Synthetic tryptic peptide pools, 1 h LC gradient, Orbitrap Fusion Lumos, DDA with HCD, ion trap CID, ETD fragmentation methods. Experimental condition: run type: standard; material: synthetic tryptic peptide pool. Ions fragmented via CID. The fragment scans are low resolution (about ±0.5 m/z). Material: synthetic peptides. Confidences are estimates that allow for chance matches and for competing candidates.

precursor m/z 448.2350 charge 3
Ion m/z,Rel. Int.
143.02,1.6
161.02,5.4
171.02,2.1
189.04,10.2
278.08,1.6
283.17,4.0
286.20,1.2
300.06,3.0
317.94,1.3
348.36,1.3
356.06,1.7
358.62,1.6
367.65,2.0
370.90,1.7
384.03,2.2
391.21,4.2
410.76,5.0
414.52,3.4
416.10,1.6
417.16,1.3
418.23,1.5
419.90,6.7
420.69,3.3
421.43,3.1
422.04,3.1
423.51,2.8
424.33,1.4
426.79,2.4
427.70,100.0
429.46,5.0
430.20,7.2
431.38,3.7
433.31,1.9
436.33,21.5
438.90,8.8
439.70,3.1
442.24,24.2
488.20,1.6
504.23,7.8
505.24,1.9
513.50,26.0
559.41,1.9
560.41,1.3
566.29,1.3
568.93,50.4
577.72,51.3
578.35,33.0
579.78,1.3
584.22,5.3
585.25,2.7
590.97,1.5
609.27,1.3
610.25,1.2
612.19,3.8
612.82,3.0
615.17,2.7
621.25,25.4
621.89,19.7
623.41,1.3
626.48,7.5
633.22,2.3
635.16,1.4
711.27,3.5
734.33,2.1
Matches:
* TSEYKTEIIMK [99%]
Modified residues: none; Chemical formula: C59H99N13O20S; Calculated mass: 1341.6850 Da; Bond coverage: 6 of 10; Observed mass: 1341.683 Da
Ion assignments:
mz,ion
161.02,a2
171.02,b2-H2O
189.04,b2
300.06,b3-H2O
391.21,y3
442.24,parent-H2O+++
513.50,y8++
568.93,y9-H2O++
577.72,y9++
621.25,y10++
633.22,y5
734.33,y6